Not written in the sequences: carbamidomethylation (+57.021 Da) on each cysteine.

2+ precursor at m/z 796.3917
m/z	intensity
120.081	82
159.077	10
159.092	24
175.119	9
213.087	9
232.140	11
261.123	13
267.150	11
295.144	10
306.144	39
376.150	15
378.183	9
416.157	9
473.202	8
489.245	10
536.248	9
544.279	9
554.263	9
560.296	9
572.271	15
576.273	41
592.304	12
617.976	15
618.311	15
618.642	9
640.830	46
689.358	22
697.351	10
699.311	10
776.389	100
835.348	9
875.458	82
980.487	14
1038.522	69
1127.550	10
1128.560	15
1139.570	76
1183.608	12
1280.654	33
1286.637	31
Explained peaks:
776.389: y7
875.458: y8
120.081: imm(F)
1139.570: y10
1038.522: y9
576.273: y5
306.144: b3
1286.637: y11
689.358: y6
232.140: y2
267.150: internal FF-CO
159.077: b2
699.311: b6-H2O
489.245: y4
295.144: internal FF
554.263: b5
536.248: b5-H2O
175.119: y1
Match: SAFFTYVSLSQEGR (very high)
Chemical formula: C72H106N18O23
Monoisotopic mass: 1590.7678 Da
Mass error: +0.6 ppm
Explained intensity: 66%
Taxon: Homo sapiens
Neutral mass: 1590.769 Da
Order taken from the database: S1-A2, Q11-E12

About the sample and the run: The biological source of the sample is Homo sapiens. Sample details: run type: fraction series; strain: Hep3B; material: cells; health: hepatocellular carcinoma; method: Q Exactive, data-dependent LC-MS/MS; fraction: fraction 16. How were the ions fragmented? By HCD.